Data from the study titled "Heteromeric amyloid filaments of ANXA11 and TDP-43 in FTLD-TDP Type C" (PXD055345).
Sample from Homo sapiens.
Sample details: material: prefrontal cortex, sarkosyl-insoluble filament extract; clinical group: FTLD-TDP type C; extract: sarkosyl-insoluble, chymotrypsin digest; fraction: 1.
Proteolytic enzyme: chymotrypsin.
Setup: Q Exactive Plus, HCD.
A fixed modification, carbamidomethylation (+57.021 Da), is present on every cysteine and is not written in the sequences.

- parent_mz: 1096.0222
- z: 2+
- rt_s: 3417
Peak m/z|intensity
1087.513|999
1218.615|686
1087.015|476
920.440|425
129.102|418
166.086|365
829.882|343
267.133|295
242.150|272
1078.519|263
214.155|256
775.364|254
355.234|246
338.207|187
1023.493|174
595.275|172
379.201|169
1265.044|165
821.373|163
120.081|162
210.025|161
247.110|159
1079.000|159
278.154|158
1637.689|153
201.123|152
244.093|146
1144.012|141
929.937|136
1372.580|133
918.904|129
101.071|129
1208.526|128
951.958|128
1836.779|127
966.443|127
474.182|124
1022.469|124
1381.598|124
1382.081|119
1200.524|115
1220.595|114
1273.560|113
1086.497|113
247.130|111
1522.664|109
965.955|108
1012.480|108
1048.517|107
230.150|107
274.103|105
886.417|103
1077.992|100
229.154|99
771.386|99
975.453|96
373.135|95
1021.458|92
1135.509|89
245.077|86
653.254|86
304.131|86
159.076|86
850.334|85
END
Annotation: 278.154: y2 +KM; 379.201: y3 +T; 595.275: y5 +SE; 920.440: y8 +PID; 918.904: y16^2+; 975.453: y17^2+ +I; 242.150: b2 +QL; 355.234: b3 +I; 966.443: y17-H2O^2+; 1023.493: y18-NH3^2+; 338.207: b3-NH3; 101.071: a1; 214.155: a2; 1087.015: precursor-H2O^2+; 1087.513: precursor-NH3^2+
Top hit: QLIAQDN(+0.98)ETEKPIDSETKM (medium); alternatively QLIAQ(+0.98)DNETEKPIDSETKM (very low)
Too few site-determining ions to place the modification firmly.